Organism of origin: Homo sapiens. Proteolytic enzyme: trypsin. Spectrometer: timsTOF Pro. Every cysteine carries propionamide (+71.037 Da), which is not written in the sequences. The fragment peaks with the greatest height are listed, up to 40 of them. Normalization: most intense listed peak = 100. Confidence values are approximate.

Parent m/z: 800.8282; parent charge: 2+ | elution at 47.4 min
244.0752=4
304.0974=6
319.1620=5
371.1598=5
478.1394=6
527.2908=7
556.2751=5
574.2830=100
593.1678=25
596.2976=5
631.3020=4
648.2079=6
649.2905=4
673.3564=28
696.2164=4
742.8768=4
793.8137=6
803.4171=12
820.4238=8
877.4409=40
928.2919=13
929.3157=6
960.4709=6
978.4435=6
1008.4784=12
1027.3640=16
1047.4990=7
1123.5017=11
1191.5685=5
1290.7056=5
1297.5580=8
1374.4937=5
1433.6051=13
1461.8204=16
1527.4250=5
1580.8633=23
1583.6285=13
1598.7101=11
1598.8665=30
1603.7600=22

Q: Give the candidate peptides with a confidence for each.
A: CECDMGFVPSADGK, 0.99

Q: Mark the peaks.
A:
- 574.2830: y6
- 877.4409: y9
- 673.3564: y7
- 593.1678: b4
- 1027.3640: b8
- 928.2919: b7
- 1008.4784: y10
- 1123.5017: y11
- 820.4238: y8
- 1297.5580: y12
- 304.0974: b2
- 478.1394: b3
- 319.1620: y3
- 556.2751: y6-18
- 649.2905: y12^2+

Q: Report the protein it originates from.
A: Fibrillin-1 (FBN1, P35555), residues 1429 to 1442.